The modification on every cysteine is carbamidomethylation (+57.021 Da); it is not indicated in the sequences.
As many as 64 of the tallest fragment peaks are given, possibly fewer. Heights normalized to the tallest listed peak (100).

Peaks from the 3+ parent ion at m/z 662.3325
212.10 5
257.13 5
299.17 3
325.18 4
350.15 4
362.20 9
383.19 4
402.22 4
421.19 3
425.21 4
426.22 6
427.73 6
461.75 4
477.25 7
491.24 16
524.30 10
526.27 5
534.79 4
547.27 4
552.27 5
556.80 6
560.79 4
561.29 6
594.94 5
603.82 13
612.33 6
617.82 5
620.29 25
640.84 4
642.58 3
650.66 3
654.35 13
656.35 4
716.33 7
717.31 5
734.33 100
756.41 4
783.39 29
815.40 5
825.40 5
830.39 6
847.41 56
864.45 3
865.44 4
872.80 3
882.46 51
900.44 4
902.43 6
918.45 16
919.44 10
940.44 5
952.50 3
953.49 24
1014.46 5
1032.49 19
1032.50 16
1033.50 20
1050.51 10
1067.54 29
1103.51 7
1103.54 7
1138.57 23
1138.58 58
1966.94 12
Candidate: KPELGEEVANAINEEAGSK
Probability: 99%
Modified residues: none
Molecular formula: C83H137N23O33
Matched intensity: 65%
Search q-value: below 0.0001
Protein: Probable oxidoreductase (CCNA_00403, A0A0H3C6R5)
Position in protein: 59-77
Residues the ladder does not order: K1-E6, A16-K19
Peak identities:
mz,ion
362.20,y4
491.24,y5
620.29,y6
734.33,y7
847.41,y8
918.45,y9
1032.49,y10
1103.54,y11
552.27,y11(2+)
654.35,b6
783.39,b7
882.46,b8
953.49,b9
477.25,b9(2+)
1067.54,b10
1138.57,b11
717.31,y7-17
830.39,y8-17
900.44,y9-18
383.19,b7-18(2+)
864.45,b8-18
1050.51,b10-17
560.79,b11-18(2+)
617.82,b12-17(2+)
257.13,internal ANA
299.17,internal NAI
1033.50,y10 iso1

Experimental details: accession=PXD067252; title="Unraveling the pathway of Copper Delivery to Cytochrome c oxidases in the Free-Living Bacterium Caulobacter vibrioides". The sample material stems from Caulobacter vibrioides NA1000. Sample details: strain: NA1000; material: whole cells. The enzyme used for digestion was trypsin. Note that the instrument was timsTOF Pro.